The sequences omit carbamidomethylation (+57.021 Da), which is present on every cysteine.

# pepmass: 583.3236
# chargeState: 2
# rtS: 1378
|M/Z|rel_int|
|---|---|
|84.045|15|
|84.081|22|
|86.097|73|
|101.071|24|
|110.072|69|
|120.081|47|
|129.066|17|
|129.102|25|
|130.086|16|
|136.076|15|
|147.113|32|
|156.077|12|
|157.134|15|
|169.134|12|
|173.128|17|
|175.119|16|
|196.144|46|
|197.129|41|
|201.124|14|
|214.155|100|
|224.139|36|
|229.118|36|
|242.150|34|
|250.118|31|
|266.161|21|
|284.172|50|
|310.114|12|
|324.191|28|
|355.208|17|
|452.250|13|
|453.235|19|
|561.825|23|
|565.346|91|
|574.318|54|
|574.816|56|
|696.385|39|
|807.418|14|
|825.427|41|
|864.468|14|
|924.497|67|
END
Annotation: 84.045 imm(E-18); 84.081 imm(K-17); 86.097 imm(L/I); 101.071 a1; 110.072 imm(H); 129.102 y1-18; 130.086 y1-17; 147.113 y1; 201.124 int VE-28; 214.155 a2; 224.139 b2-18; 229.118 int VE; 242.150 b2; 266.161 y2-18; 284.172 y2; 324.191 b3-17; 355.208 y3; 452.250 b4-18; 453.235 b4-17; 565.346 y5; 574.318 precursor-18^2+; 574.816 precursor-17^2+; 696.385 y6; 807.418 y7-18; 825.427 y7; 864.468 b8-18; 924.497 y8
Match: QIVEMPLAHK (confidence 99%)
PTMs: none
Formula: C52H88N14O14S
Error: +0.1 ppm
Explained intensity: 77%
Bond coverage: 7 of 9
Neutral mass: 1164.633 Da
Stretches of unproven order: Q1-I2, P6-L7

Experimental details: Taxonomy: Homo sapiens. The fragmentation method was HCD.